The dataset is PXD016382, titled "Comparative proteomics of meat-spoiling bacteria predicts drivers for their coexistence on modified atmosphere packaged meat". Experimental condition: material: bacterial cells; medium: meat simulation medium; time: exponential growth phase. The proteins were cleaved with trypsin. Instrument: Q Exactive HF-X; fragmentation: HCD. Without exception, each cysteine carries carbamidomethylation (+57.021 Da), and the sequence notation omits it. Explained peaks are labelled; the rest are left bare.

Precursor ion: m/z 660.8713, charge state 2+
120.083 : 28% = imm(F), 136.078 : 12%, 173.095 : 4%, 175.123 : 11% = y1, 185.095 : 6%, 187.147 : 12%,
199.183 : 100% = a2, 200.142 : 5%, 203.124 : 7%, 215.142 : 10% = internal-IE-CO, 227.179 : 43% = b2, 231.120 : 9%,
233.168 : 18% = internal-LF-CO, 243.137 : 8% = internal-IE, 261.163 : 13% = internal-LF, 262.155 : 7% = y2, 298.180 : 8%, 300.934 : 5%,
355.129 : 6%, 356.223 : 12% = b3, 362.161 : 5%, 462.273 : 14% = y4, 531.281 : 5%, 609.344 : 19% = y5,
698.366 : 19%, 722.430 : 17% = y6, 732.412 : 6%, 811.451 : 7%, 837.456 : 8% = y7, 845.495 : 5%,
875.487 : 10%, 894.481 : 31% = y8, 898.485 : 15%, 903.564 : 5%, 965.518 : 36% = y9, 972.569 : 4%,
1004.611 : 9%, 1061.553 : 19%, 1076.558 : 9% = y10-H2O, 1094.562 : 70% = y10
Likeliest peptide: LIEAGDLFSISR (high, 99%)
Precursor mass error: +14.8 ppm
Share of listed intensity explained: 71%